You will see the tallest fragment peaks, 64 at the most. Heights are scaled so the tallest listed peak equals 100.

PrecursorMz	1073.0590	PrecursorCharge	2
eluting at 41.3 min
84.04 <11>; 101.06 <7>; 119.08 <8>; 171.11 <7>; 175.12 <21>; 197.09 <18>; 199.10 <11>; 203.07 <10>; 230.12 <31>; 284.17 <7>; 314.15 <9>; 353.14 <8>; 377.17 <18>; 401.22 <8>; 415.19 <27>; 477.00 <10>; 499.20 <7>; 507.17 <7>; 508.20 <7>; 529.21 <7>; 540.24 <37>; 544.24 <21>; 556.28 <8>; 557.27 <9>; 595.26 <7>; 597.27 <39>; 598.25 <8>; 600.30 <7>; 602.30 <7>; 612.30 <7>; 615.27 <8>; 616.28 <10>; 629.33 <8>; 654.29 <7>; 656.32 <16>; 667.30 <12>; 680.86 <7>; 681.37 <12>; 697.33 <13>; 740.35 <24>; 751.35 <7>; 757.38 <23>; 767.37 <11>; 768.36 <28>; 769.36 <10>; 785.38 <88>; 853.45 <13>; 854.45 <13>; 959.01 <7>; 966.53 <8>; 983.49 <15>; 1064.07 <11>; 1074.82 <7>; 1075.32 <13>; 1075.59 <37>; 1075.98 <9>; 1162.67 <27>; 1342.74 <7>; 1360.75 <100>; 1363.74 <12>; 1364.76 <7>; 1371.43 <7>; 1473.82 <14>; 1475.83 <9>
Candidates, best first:
  TQGQEAGLPTPVIITVYSDR	99%
Calculated mass: 2144.1113 Da; Precursor error: -3.7 ppm; Backbone bonds with an ion: 13 of 19; Protein's organism: Pseudomonas putida; Neutral mass: 2144.103 Da; Order taken from the database: T1-Q2, G3-Q4, P9-T10, P11-V12, T15-V16, S18-D19
Peak annotations:
m/z 84.04: E-18 immonium
m/z 175.12: y1
m/z 203.07: internal SD
m/z 230.12: b2
m/z 314.15: internal QGQ
m/z 377.17: y3
m/z 415.19: b4
m/z 540.24: y4
m/z 544.24: b5
m/z 597.27: b6-18
m/z 598.25: b6-17
m/z 615.27: b6
m/z 654.29: b7-18
m/z 680.86: y12(2+)
m/z 740.35: y6
m/z 757.38: a8
m/z 767.37: b8-18
m/z 768.36: b8-17
m/z 785.38: b8
m/z 853.45: y7
m/z 854.45: y7 M+1
m/z 966.53: y8
m/z 983.49: b10
m/z 1064.07: precursor-18(2+)
m/z 1162.67: y10
m/z 1342.74: y12-18
m/z 1360.75: y12
m/z 1473.82: y13

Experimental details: Sample origin: Pseudomonas putida KT2440. Experimental condition: strain: KT2440; material: cell pellet; time: 10 hours. Peptides were generated by digestion with trypsin. Acquired on 6550 iFunnel Q-TOF LC/MS.